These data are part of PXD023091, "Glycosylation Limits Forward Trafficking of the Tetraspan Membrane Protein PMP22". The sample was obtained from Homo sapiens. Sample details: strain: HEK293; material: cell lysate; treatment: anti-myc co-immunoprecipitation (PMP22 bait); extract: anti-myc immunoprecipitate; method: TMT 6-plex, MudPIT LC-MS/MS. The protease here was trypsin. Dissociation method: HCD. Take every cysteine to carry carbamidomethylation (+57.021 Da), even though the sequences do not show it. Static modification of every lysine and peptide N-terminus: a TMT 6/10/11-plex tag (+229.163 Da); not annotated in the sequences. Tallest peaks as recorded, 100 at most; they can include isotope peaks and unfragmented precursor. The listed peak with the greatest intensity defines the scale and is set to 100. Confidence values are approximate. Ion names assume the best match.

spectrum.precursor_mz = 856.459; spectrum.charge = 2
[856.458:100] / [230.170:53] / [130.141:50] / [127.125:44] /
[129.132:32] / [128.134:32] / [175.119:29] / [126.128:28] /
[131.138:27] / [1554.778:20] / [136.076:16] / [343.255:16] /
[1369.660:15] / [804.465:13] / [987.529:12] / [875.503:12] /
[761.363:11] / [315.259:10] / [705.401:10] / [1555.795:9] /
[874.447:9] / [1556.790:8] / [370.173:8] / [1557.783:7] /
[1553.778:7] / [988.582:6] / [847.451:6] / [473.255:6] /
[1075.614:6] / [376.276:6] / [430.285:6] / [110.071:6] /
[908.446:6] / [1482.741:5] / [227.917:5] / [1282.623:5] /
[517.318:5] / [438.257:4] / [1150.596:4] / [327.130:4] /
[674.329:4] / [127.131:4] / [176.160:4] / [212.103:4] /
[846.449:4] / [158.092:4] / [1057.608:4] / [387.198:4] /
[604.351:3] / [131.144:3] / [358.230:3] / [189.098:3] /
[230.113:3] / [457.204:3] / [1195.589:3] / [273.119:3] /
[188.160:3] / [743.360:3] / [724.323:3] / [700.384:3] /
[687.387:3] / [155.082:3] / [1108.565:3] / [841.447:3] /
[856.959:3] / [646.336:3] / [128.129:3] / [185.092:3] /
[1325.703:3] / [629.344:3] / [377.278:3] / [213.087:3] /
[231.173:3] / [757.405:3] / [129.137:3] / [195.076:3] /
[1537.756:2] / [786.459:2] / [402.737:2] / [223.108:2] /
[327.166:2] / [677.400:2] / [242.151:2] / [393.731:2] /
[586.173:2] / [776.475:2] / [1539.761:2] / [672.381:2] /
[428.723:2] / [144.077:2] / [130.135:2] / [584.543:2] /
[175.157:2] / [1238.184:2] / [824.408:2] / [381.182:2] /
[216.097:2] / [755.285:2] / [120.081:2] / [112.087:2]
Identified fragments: 175.119 (y1+), 387.198 (y3+), 724.323 (y6+), 908.446 (y8+), 1108.565 (y10+), 1195.589 (y11+), 1282.623 (y12+), 1369.660 (y13+), 343.255 (b1+), 430.285 (b2+), 517.318 (b3+), 604.351 (b4+), 705.401 (b5+), 804.465 (b6+), 875.503 (b7+), 988.582 (b8+), 1075.614 (b9+), 1325.703 (b11+), 158.092 (y1-NH3+), 273.119 (y2-NH3+), 370.173 (y3-NH3+), 457.204 (y4-NH3+), 687.387 (b5-H2O+), 786.459 (b6-H2O+), 1057.608 (b9-H2O+), 315.259 (a1+), 677.400 (a5+), 776.475 (a6+), 847.451 (precursor-H2O++), 856.458 (precursor++), 185.092 (int. SP), 213.087 (int. PD), 112.087 (imm(R-NH3)), 136.076 (imm(Y)), 230.170 (tag ion), 126.128 (reporter ion), 127.125 (reporter ion), 127.131 (reporter ion), 128.129 (reporter ion), 128.134 (reporter ion), 129.132 (reporter ion), 129.137 (reporter ion), 130.135 (reporter ion), 130.141 (reporter ion), 131.138 (reporter ion), 131.144 (reporter ion), 231.173 (tag ion M+1), 856.959 (precursor++ M+1)
Candidate: LSSSTVAISYSPDR (99%)
PTMs: only the fixed ones
Share of listed intensity explained: 73%
Bonds covered: 11 of 13
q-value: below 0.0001
Protein: MAP7 domain-containing protein 2 (MAP7D2, Q96T17)
Species: Homo sapiens
Neutral mass: 1710.903 Da
Order taken from the database: Y10-S11, P12-D13